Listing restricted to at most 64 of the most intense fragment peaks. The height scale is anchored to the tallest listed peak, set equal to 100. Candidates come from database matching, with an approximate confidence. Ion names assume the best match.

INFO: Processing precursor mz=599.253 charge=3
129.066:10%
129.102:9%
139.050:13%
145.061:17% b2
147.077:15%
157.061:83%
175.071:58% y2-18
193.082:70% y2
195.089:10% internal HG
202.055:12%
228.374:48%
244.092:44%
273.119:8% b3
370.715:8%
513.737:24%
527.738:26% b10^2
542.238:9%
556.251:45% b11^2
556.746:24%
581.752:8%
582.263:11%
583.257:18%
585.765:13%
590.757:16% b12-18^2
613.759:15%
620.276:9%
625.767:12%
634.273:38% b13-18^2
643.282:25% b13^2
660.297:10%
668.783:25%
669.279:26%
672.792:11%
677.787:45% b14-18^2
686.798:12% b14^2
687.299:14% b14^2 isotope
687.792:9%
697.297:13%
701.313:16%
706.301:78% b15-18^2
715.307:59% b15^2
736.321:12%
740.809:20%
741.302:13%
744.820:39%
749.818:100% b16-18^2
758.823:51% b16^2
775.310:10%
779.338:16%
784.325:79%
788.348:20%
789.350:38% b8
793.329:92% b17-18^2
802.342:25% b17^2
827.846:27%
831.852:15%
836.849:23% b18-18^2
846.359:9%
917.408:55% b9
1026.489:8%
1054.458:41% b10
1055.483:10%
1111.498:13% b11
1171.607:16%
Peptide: SGQSSRGEQHGSSSGSSSS, secure
From protein: Hornerin (HRNR, Q86YZ3)
Location: 1904-1922
Taxon: Homo sapiens
Neutral mass: 1794.737 Da
Peptide ends: one end was not made by the enzyme
Order not fixed by the main ion series: S1-G2, S4-E8

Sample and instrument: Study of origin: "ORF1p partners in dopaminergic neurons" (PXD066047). Species listed for the study: Homo sapiens and Mus musculus. The sample: material: differentiated dopaminergic neurons. The digesting enzyme was trypsin. Setup: Orbitrap Exploris 480, HCD.